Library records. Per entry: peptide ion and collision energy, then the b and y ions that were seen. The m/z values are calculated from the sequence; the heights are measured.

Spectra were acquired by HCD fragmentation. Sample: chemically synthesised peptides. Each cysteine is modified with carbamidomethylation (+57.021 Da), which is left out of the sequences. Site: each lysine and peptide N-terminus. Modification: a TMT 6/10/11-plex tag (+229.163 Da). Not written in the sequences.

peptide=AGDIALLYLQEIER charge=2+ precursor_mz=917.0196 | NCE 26
175.1190 (rel. 28)(y1) 301.2073 (rel. 14)(b1) 304.1616 (rel. 3)(y2)
358.2288 (rel. 4)(b2) 417.2456 (rel. 13)(y3) 473.2557 (rel. 100)(b3)
546.2882 (rel. 4)(y4) 586.3398 (rel. 19)(b4) 657.3769 (rel. 15)(b5)
674.3468 (rel. 6)(y5) 770.4610 (rel. 20)(b6) 787.4308 (rel. 8)(y6)
883.5450 (rel. 24)(b7) 950.4942 (rel. 18)(y7) 1046.6084 (rel. 12)(b8)
1063.5782 (rel. 13)(y8) 1159.6924 (rel. 9)(b9) 1176.6624 (rel. 10)(y9)
1247.6995 (rel. 15)(y10) 1360.7834 (rel. 48)(y11) 1416.7936 (rel. 8)(b11)
1475.8104 (rel. 2)(y12) 1529.8777 (rel. 2)(b12) 1658.9203 (rel. 9)(b13)

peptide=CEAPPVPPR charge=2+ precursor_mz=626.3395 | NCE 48
175.1190 (rel. 61)(y1) 272.1717 (rel. 12)(y2) 369.2245 (rel. 36)(y3)
390.2009 (rel. 32)(b1) 519.2435 (rel. 70)(b2) 565.3456 (rel. 7)(y5)
590.2806 (rel. 100)(b3) 662.3984 (rel. 16)(y6) 687.3333 (rel. 18)(b4)
733.4355 (rel. 12)(y7) 784.3861 (rel. 3)(b5) 862.4781 (rel. 4)(y8)
883.4545 (rel. 4)(b6)

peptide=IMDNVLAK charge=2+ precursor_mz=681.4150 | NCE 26
343.2543 (rel. 50)(b1) 376.2757 (rel. 43)(y1) 447.3128 (rel. 33)(y2)
474.2948 (rel. 17)(b2) 560.3969 (rel. 37)(y3) 589.3217 (rel. 100)(b3)
659.4653 (rel. 12)(y4) 703.3646 (rel. 17)(b4) 773.5082 (rel. 89)(y5)
802.4330 (rel. 31)(b5) 888.5352 (rel. 20)(y6) 915.5171 (rel. 27)(b6)
986.5542 (rel. 22)(b7) 1019.5757 (rel. 48)(y7)

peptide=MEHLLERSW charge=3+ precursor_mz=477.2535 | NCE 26
205.0972 (rel. 2)(y1) 292.1292 (rel. 1)(y2) 314.1597 (rel. 55)(b3^2+)
361.2107 (rel. 3)(b1) 370.7018 (rel. 21)(b4^2+) 402.2242 (rel. 3)(y6^2+)
427.2438 (rel. 5)(b5^2+) 448.2303 (rel. 5)(y3) 470.7536 (rel. 3)(y7^2+)
490.2533 (rel. 47)(b2) 491.7651 (rel. 2)(b6^2+) 577.2729 (rel. 38)(y4)
613.3317 (rel. 1)(b8^2+) 627.3122 (rel. 73)(b3) 690.3569 (rel. 100)(y5)
740.3962 (rel. 4)(b4) 803.4410 (rel. 34)(y6)

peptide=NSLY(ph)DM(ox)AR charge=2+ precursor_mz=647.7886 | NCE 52
175.1190 (rel. 100)(y1) 246.1561 (rel. 44)(y2) 344.2131 (rel. 54)(b1)
393.1915 (rel. 2)(y3) 431.2452 (rel. 72)(b2) 544.3292 (rel. 36)(b3)
787.3589 (rel. 6)(b4) 902.3858 (rel. 7)(b5)

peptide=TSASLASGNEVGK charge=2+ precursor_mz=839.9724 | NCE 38
331.2179 (rel. 47)(b1) 376.2757 (rel. 59)(y1) 418.2499 (rel. 41)(b2)
433.2972 (rel. 100)(y2) 489.2870 (rel. 44)(b3) 532.3656 (rel. 47)(y3)
576.3190 (rel. 80)(b4) 661.4082 (rel. 39)(y4) 689.4031 (rel. 45)(b5)
760.4402 (rel. 53)(b6) 775.4511 (rel. 12)(y5) 832.4726 (rel. 34)(y6)
847.4723 (rel. 21)(b7) 904.4937 (rel. 12)(b8) 919.5046 (rel. 48)(y7)
990.5417 (rel. 45)(y8) 1018.5367 (rel. 19)(b9) 1103.6259 (rel. 12)(y9)
1147.5792 (rel. 32)(b10) 1190.6578 (rel. 16)(y10) 1246.6477 (rel. 11)(b11)
1261.6949 (rel. 6)(y11) 1303.6691 (rel. 5)(b12) 1348.7269 (rel. 11)(y12)